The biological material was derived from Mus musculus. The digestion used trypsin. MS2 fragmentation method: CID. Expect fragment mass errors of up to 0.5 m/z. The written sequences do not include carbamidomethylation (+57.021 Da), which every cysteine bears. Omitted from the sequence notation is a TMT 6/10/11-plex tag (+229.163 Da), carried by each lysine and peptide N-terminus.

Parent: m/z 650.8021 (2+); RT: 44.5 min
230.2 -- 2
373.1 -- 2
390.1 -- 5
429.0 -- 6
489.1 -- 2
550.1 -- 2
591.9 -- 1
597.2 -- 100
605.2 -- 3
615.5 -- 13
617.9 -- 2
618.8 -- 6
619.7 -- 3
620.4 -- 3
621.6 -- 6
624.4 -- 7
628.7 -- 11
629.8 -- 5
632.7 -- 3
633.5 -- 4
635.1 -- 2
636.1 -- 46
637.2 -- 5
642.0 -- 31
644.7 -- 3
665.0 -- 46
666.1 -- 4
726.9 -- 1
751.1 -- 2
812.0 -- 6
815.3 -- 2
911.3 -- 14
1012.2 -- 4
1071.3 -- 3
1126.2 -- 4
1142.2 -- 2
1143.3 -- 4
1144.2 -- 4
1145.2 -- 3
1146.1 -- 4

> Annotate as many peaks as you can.
636.1 → y5
550.1 → b2
665.0 → b3
812.0 → b4
1012.2 → b6
1126.2 → b7
911.3 → y7 or b5
642.0 → precursor-H2O 2+
666.1 → b3 M+1

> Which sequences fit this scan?
CCDFVTNR - 99%

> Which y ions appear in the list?
y5.

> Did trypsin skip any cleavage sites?
Missed cleavages: none.